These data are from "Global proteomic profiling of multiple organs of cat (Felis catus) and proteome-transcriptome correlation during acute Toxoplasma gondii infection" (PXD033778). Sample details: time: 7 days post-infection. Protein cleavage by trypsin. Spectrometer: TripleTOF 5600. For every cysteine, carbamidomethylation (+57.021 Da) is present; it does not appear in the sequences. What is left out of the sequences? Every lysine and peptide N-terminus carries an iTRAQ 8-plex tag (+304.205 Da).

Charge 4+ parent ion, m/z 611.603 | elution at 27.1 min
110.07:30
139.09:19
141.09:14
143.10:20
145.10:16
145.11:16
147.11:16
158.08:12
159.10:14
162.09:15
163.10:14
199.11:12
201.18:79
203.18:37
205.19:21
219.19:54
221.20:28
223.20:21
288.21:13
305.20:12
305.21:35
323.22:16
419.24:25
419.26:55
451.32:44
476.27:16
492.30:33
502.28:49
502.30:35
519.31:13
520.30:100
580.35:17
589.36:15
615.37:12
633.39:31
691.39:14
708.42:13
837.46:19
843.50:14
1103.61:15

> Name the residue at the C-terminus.
The residue is lysine (K).

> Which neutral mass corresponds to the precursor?
It comes to 2442.383 Da, via (m/z − 1.00728) × 4.

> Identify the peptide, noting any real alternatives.
- NTLPTKETIEQEK: 99%

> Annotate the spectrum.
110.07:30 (unknown)
139.09:19 (unknown)
141.09:14 (unknown)
143.10:20 (unknown)
145.10:16 (unknown)
145.11:16 (unknown)
147.11:16 (unknown)
158.08:12 (unknown)
159.10:14 (unknown)
162.09:15 (unknown)
163.10:14 (unknown)
199.11:12 (unknown)
201.18:79 (unknown)
203.18:37 (unknown)
205.19:21 (unknown)
219.19:54 (unknown)
221.20:28 (unknown)
223.20:21 (unknown)
288.21:13 (unknown)
305.20:12 (unknown)
305.21:35 (tag ion)
323.22:16 (unknown)
419.24:25 (y4++)
419.26:55 (b1)
451.32:44 (y1)
476.27:16 (unknown)
492.30:33 (a2)
502.28:49 (unknown)
502.30:35 (b2-H2O)
519.31:13 (unknown)
520.30:100 (b2)
580.35:17 (y2)
589.36:15 (unknown)
615.37:12 (b3-H2O)
633.39:31 (b3)
691.39:14 (y3-NH3)
708.42:13 (y3)
837.46:19 (y4)
843.50:14 (unknown)
1103.61:15 (unknown)

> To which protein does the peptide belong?
Thymosin beta-10 (PPP1R1C, A0ABI7W0G2), residues 137 to 149.

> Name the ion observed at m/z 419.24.
The peak at m/z 419.24 is assigned to y4++, which represents the last 4 residues (EQEK), charge 2+.

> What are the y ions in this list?
y1, y2, y3 and y4.